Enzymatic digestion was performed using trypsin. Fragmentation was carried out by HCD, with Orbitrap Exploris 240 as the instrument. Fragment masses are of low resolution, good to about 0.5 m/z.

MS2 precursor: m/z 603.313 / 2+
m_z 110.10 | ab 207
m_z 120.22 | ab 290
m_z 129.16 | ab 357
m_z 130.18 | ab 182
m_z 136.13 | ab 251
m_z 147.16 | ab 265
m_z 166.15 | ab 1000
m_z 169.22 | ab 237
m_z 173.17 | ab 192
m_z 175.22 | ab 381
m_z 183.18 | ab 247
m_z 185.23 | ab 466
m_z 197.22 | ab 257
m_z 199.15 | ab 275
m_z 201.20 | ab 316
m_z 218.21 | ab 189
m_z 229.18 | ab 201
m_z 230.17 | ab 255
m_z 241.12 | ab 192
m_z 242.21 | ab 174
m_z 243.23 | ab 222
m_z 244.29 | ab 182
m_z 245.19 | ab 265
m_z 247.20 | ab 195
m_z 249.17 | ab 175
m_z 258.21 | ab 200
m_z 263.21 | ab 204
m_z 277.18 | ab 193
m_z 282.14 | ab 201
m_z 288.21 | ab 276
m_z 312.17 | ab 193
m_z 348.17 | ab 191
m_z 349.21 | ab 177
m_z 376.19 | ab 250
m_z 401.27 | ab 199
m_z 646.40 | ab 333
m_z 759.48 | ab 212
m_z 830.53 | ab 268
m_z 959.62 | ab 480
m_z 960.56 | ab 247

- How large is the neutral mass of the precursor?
  1204.611 Da, the result of (m/z minus 1.00728) times 2.

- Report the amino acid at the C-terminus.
  Arginine, written R.

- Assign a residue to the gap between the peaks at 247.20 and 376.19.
  A residue mass of 129.04, that of glutamate (E), matches the observed gap of 128.99.

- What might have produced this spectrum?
  VM[Oxidation]EALSAAELR, 0.99

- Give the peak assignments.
  175.22,y1
288.21,y2
646.40,y6
759.48,y7
830.53,y8
959.62,y9
247.20,b2
376.19,b3
229.18,b2-H2O
348.17,a3
960.56,y9 iso1

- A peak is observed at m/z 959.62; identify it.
  It is y9 at m/z 959.62: the last 9 residues (EALSAAELR), charge 1+.

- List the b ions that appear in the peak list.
  b2 and b3.

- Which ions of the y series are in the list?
  y1, y2, y6, y7, y8 and y9.